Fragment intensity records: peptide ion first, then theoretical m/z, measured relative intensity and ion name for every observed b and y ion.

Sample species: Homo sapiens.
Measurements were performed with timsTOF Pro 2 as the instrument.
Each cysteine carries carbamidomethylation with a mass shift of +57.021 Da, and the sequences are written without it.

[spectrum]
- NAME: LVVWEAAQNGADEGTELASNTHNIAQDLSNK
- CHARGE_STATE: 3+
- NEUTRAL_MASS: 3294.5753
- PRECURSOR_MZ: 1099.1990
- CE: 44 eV
#ProductMz;Height %;Ion
576.299;47;y5
627.350;100;b5
698.387;66;b6
769.424;44;b7
877.937;90;y16^2
897.483;48;b8
1002.521;24;y9
1200.057;52;y23^2
1296.620;93;b25^2

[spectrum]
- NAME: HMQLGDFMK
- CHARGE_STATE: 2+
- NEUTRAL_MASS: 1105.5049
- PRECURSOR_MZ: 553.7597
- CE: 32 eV
#ProductMz;Height %;Ion
397.165;50;b3
425.222;36;y3
510.249;52;b4
540.249;36;y4
597.270;4;y5
682.298;100;b6
710.354;27;y6
829.366;17;b7
838.413;37;y7
960.407;20;b8
969.453;23;y8

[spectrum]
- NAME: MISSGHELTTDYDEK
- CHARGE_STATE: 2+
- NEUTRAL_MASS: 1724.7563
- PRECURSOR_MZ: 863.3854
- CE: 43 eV
#ProductMz;Height %;Ion
276.155;58;y2
332.164;38;b3
391.182;20;y3
554.246;87;y4
613.276;25;b6
669.273;54;y5
742.319;100;b7
770.320;34;y6
855.403;34;b8
871.368;50;y7
984.452;33;y8
1057.498;25;b10
1113.495;27;y9
1172.525;25;b11
1250.554;11;y10
1307.575;21;y11
1394.607;26;y12
1450.615;48;b13
1481.639;24;y13

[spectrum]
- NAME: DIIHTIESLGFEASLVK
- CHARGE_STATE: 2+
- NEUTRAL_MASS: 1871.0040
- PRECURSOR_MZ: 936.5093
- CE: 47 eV
#ProductMz;Height %;Ion
446.297;37;y4
517.334;100;y5
580.309;73;b5
693.393;44;b6
793.445;29;y7
822.436;30;b7
850.467;18;y8
909.468;24;b8
1179.626;35;y11

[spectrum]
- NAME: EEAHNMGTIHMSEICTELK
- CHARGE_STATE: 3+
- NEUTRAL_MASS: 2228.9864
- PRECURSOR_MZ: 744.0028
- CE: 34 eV
#ProductMz;Height %;Ion
560.746;70;b10^2
626.266;54;b11^2
650.318;25;y5
763.402;57;y6
790.845;81;b14^2
882.410;84;y15^2
979.477;53;y8
983.425;34;b9
985.906;100;b17^2

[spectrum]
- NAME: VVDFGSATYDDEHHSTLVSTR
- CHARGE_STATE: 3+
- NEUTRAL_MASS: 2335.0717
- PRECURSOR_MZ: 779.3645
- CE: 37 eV
#ProductMz;Height %;Ion
314.171;36;b3
461.239;35;b4
462.267;23;y4
518.261;16;b5
575.351;27;y5
583.799;26;y10^2
605.293;20;b6
641.313;42;y11^2
676.330;22;b7
676.399;24;y6
698.826;45;y12^2
763.431;19;y7
780.358;3;y13^2
830.882;22;y14^2
866.400;38;y15^2
900.490;28;y8
909.916;33;y16^2
937.913;6;b17^2
938.427;82;y17^2
1011.961;25;y18^2
1037.549;9;y9
1069.475;100;y19^2
1119.009;20;y20^2
1396.645;28;y12
1660.756;7;y14

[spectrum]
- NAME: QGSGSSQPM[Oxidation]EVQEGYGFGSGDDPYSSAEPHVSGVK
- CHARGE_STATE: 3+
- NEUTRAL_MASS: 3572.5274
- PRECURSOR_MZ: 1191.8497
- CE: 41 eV
#ProductMz;Height %;Ion
390.235;100;y4
417.173;78;b5
504.205;69;b6
632.263;62;b7
679.341;23;y13^2
723.415;41;y7
852.457;31;y8
876.352;39;b9
1005.394;76;b10
1097.559;32;y11
1106.993;50;y22^2
1232.521;35;b12
1471.643;42;y28^2

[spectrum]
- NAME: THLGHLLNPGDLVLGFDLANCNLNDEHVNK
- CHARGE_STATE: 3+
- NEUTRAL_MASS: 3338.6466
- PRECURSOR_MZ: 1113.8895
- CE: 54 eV
#ProductMz;Height %;Ion
352.198;66;b3
409.219;66;b4
497.283;72;y4
546.278;27;b5
578.299;89;b11^2
626.326;45;y5
634.841;100;b12^2
659.362;55;b6
684.375;26;b13^2
714.320;40;y12^2
740.917;11;b14^2
741.353;55;y6
769.428;46;b15^2
772.446;45;b7
828.376;59;y14^2
855.396;41;y7
886.489;55;b8
901.910;53;y15^2
930.421;55;y16^2
968.480;29;y8
983.542;59;b9
1036.497;54;y18^2
1155.591;35;b11
1227.589;44;y22^2
1242.553;26;y10
1284.611;63;y23^2
1356.596;44;y11
1367.743;50;b13
1684.917;28;b16

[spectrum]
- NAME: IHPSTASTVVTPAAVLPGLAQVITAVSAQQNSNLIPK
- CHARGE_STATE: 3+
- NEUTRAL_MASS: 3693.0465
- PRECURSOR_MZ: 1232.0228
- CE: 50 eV
#ProductMz;Height %;Ion
357.250;89;y3
393.229;6;y7^2
584.377;51;y5
773.435;66;b16^2
1041.569;45;y9
1056.097;50;b22^2
1163.162;100;b24^2
1199.638;18;y11
1470.791;47;y14

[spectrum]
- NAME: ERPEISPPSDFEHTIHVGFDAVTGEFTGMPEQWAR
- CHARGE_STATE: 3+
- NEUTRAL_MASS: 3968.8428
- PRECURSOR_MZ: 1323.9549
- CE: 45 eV
#ProductMz;Height %;Ion
560.294;79;y4
712.362;100;b6
786.389;53;y6
986.482;69;b17^2
1108.527;22;b10
1146.040;90;b20^2
1281.617;97;b23^2

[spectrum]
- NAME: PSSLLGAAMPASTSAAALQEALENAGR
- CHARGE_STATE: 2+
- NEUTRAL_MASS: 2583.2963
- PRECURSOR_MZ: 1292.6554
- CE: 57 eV
#ProductMz;Height %;Ion
385.208;45;b4
417.220;5;y4
498.292;38;b5
626.351;100;b7
659.347;49;y6
697.388;89;b8
828.428;18;b9
859.427;48;y8
1100.569;11;y10
1171.607;31;y11
1588.792;33;y16